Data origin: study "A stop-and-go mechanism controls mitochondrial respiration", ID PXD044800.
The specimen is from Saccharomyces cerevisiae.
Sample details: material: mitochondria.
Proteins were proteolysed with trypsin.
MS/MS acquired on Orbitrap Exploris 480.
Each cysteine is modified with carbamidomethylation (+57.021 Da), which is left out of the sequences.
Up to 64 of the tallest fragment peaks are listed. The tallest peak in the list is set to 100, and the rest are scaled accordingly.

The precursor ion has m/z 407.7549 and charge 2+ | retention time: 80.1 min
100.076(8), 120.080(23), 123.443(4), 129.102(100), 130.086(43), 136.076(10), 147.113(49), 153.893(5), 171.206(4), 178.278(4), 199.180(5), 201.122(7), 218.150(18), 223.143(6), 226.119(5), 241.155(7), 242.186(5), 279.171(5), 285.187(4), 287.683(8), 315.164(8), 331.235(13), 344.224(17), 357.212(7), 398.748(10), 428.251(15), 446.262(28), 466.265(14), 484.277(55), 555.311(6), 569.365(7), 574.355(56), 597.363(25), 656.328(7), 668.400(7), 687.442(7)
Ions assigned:
147.113,y1+ +K
218.150,y2+ +A
331.235,y3+ +I
446.262,y4+ +D
574.355,y5+ +K
287.683,y5++
687.442,y6+ +L
344.224,y6++
241.155,b2+ +(+27.99)-VL
484.277,b4+ +KD
597.363,b5+ +I
668.400,b6+ +A
129.102,y1-H2O+
130.086,y1-NH3+
201.122,y2-NH3+
428.251,y4-H2O+
279.171,y5-NH3++
223.143,b2-H2O+
466.265,b4-H2O+
100.076,a1+
569.365,a5+
398.748,precursor-H2O++
242.186,LK internal
357.212,LKD internal
Peptide: (+27.99)-VLKDIAK
Posterior probability: 0.85
Close rivals: none of these, 0.15
Elemental formula: C37H67N9O11 | Calculated mass: 813.4960 Da | Mass error: -0.9 ppm | Explained intensity: 86% | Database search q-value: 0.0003 | Order taken from the database: none